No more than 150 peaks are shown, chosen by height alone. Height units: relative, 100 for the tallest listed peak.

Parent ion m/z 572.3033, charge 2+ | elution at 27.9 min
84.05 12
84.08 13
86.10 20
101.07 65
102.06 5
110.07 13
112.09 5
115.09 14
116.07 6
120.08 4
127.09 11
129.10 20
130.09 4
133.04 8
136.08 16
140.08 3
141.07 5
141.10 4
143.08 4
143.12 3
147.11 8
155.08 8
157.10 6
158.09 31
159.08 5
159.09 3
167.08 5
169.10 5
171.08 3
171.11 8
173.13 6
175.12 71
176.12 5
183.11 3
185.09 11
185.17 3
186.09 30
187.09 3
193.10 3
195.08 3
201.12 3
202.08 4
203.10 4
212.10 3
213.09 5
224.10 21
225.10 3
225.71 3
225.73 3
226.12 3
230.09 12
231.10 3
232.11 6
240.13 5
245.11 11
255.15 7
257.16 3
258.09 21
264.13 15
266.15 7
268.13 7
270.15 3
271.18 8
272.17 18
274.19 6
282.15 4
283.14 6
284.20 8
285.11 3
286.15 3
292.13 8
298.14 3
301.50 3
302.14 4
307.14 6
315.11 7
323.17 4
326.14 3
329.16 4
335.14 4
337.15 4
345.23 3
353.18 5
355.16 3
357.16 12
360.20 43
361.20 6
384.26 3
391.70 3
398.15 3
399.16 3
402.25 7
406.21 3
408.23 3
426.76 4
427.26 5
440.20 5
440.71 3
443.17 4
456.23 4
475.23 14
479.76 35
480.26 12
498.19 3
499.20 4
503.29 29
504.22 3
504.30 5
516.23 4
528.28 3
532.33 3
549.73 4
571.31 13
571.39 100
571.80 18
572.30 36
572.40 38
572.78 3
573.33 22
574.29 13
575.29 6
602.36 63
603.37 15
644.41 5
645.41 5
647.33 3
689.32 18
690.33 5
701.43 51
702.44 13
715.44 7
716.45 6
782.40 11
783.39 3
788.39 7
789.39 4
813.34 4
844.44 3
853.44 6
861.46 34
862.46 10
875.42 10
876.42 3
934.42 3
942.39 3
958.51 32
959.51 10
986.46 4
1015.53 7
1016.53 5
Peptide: [+57.0215]-AGPC[+57.0215]VVTQVR, 90%
Modifications: carbamidomethylation on the N-terminus and carbamidomethylation on C4
Elemental formula: C47H82N16O15S
Monoisotopic mass: 1142.5866 Da
Error: +4.7 ppm
Share of listed intensity explained: 46%
Cleavages seen: 9 of 9
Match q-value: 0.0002
Protein match: Large ribosomal subunit protein uL3 (rplC, A0ABY6IA71)
Position in protein: 33-42
Taxon: Streptomyces peucetius
Order not fixed by the main ion series: none
What each peak is: 175.12 [y1], 274.19 [y2], 402.25 [y3], 503.29 [y4], 602.36 [y5], 701.43 [y6], 861.46 [y7], 958.51 [y8], 479.76 [y8++], 1015.53 [y9], 186.09 [b2], 283.14 [b3], 443.17 [b4], 257.16 [y2-NH3], 844.44 [y7-NH3], 101.07 [a1], 158.09 [a2], 255.15 [a3], 572.30 [parent++], 127.09 [GP-CO internal], 155.08 [GP internal], 173.13 [VT-CO internal], 183.11 [VT-H2O internal], 201.12 [VT internal], 230.09 [PC[+57.0215]-CO internal], 258.09 [PC[+57.0215] internal], 315.11 [GPC[+57.0215] internal], 357.16 [PC[+57.0215]V internal], 456.23 [PC[+57.0215]VV internal], 84.05 [immonium Q-NH3], 112.09 [immonium R-NH3], 133.04 [immonium C(cam)], 176.12 [y1 isotope], 187.09 [b2 isotope], 231.10 [PC[+57.0215]-CO internal isotope], 480.26 [y8++ isotope], 504.30 [y4 isotope], 603.37 [y5 isotope], 702.44 [y6 isotope], 862.46 [y7 isotope], 959.51 [y8 isotope], 1016.53 [y9 isotope]

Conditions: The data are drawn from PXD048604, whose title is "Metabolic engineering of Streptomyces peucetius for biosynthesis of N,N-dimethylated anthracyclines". The sample material stems from Streptomyces peucetius subsp. caesius. Enzymatic digestion was performed using trypsin. Fragmentation was carried out by HCD, with Q Exactive HF as the instrument.